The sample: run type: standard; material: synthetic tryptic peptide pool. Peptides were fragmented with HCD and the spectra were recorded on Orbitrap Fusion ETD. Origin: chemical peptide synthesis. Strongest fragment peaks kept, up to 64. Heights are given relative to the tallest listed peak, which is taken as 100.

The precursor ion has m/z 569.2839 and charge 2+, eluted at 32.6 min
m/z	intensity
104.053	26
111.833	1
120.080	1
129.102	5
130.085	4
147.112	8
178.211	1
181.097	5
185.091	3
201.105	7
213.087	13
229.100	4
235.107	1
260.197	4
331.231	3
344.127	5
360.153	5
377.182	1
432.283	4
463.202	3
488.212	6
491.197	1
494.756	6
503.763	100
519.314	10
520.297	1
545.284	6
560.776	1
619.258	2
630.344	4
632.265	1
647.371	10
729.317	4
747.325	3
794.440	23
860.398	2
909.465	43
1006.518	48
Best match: MPDFQSTALK
Reliability: very strong
Mods: none
Molecular formula: C50H80N12O16S
Theoretical neutral mass: 1136.5536 Da
Share of listed intensity explained: 93%
Bond coverage: 9 of 9
Neutral mass: 1136.553 Da
Annotated peaks: y1 at 147.112; y2 at 260.197; y3 at 331.231; y4 at 432.283; y5 at 519.314; y6 at 647.371; y7 at 794.440; y8 at 909.465; y9 at 1006.518; y9++ at 503.763; b2 at 229.100; b3 at 344.127; b4 at 491.197; b5 at 619.258; y1-H2O at 129.102; y1-NH3 at 130.085; y6-NH3 at 630.344; y9-H2O++ at 494.756; a2 at 201.105; a4 at 463.202; precursor-NH3++ at 560.776; internal PD-CO at 185.091; internal PD at 213.087; internal PDF at 360.153; internal PDFQ at 488.212; Imm-M at 104.053; Imm-F at 120.080